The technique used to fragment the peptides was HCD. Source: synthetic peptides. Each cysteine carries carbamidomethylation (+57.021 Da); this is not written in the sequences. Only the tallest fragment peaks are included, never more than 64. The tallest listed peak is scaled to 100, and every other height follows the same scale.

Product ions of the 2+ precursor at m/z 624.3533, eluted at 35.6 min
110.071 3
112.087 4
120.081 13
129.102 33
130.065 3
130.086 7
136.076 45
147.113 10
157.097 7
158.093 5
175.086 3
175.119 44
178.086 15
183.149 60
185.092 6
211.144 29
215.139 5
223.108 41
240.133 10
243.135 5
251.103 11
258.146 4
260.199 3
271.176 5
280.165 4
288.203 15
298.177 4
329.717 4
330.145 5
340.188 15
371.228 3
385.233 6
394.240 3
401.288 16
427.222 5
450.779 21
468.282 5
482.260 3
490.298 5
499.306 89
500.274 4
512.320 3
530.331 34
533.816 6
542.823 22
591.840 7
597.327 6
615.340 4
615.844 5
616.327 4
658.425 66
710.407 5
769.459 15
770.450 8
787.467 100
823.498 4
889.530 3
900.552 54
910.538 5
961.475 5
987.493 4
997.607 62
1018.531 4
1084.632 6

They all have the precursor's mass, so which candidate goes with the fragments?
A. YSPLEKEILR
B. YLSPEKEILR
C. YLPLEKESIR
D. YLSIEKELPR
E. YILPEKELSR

A, that is, YSPLEKEILR.

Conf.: almost certain
What each peak is: 112.09: Imm-R-NH3 | 136.08: Imm-Y | 157.10: int(SP-CO) | 158.09: y_1-NH3 | 175.12: y_1 | 183.15: int(PL-CO) | 185.09: int(SP) | 211.14: int(PL) | 215.14: int(LE-CO) | 223.11: a_2 | 240.13: int(EK-H2O) | 243.14: int(LE) | 251.10: b_2 | 258.15: int(EK) | 271.18: y_2-NH3 | 280.17: int(SPL-H2O) | 288.20: y_2 | 298.18: int(SPL) | 329.72: y_5++ | 330.15: b_3-H2O | 340.19: int(PLE) | 371.23: int(LEK) | 385.23: y_6-H2O++ | 394.24: y_6++ | 401.29: y_3 | 427.22: int(SPLE) | 450.78: y_7++ | 468.28: int(PLEK) | 490.30: y_8-H2O++ | 499.31: y_8++ | 500.27: int(LEKE) | 512.32: y_4-H2O | 530.33: y_4 | 533.82: y_9-H2O++ | 542.82: y_9++ | 597.33: int(PLEKE) | 615.84: prec-NH3++ | 658.43: y_5 | 710.41: int(PLEKEI) | 769.46: y_6-H2O | 787.47: y_6 | 900.55: y_7 | 997.61: y_8 | 1084.63: y_9